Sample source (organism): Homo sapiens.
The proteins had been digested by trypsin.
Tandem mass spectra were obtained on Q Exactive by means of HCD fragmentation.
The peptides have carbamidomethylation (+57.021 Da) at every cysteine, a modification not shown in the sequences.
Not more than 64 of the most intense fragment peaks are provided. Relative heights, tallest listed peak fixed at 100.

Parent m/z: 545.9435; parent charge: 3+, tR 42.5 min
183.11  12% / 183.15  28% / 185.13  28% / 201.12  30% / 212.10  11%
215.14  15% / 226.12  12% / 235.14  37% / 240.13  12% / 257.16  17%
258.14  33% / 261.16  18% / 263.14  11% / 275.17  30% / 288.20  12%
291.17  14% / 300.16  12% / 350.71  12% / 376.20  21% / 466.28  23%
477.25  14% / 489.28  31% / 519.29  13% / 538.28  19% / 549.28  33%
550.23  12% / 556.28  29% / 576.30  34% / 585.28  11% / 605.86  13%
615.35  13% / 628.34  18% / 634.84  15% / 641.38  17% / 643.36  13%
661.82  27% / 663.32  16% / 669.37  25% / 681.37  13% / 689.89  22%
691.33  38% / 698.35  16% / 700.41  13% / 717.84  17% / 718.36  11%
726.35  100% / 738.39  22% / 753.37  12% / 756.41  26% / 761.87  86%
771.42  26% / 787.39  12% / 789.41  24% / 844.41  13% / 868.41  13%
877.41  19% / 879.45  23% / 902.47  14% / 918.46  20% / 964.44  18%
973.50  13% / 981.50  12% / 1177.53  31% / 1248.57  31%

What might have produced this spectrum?
LAEINREFLCDQK [secure, 99%]

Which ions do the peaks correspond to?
{"185.13": "b2", "257.16": "y2-H2O", "258.14": "y2-NH3", "275.17": "y2", "550.23": "y4", "661.82": "y10^2", "663.32": "y5", "717.84": "y11-NH3^2", "726.35": "y11^2", "753.37": "y12-NH3^2", "761.87": "y12^2", "973.50": "b8"}
Probably mixed in: NRPTSISWDGLDSGK, charge 3, m/z 544.94; its peaks: y3 291.17, b5 556.28, b6 669.37, y7 691.33, y8 877.41, y9 964.44